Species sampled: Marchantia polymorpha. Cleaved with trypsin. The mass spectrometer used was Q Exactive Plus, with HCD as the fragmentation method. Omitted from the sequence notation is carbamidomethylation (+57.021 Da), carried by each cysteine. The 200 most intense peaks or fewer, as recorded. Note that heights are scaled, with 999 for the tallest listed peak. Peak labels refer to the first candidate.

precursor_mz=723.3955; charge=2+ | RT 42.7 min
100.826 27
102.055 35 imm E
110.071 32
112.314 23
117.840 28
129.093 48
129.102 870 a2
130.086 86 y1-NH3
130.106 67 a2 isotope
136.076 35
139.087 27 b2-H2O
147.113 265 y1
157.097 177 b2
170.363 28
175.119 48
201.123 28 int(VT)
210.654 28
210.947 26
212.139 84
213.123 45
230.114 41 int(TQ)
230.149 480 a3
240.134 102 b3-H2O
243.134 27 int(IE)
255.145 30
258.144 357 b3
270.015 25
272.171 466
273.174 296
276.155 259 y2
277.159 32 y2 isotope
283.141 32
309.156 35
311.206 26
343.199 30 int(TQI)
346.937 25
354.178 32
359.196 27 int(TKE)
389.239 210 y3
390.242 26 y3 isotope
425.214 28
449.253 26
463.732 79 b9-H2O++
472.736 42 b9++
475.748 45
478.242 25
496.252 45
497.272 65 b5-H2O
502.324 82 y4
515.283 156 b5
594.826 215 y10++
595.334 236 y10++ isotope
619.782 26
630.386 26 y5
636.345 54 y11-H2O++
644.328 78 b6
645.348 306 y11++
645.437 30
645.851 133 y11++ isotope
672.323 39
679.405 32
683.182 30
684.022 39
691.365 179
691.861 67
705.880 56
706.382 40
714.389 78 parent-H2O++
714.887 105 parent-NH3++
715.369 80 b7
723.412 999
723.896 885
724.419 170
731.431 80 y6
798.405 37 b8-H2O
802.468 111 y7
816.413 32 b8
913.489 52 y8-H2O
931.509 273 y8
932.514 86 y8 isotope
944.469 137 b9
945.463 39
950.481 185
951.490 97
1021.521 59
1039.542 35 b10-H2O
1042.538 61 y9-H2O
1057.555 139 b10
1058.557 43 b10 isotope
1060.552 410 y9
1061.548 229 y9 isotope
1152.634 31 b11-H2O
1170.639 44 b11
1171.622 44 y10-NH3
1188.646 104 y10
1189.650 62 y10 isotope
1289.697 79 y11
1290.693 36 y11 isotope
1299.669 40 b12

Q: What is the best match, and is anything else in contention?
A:
1. GVTKEEATQIIEK (prob. 0.99)

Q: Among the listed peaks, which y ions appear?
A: y1, y2, y3, y4, y5, y6, y7, y8, y9, y10 and y11.

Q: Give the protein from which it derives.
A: Ribosomal protein L7/L12 C-terminal domain-containing protein (AXG93_638s1270, A0A176W557), residues 322 to 334 (not unique: other genes encoding it, 1).